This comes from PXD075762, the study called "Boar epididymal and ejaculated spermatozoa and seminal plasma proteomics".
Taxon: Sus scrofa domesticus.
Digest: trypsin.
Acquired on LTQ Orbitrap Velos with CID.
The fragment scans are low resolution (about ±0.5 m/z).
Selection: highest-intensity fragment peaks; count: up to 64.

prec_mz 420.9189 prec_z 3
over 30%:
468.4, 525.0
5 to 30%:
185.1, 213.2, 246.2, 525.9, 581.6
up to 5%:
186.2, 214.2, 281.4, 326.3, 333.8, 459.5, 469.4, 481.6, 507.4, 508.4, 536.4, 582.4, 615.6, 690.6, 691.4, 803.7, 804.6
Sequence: VLLPLLHNDAR
How sure: almost certain
Monoisotopic mass: 1259.7350 Da
Precursor mass error: -0.1 ppm
Intensity explained: 86%
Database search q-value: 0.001
Order taken from the database: P4-L5, L6-D9, A10-R11
Ion assignments:
185.1 → a2
213.2 → b2
246.2 → y2
326.3 → b3
468.4 → y8²⁺
508.4 → b9²⁺
525.0 → y9²⁺
536.4 → b5
581.6 → y10²⁺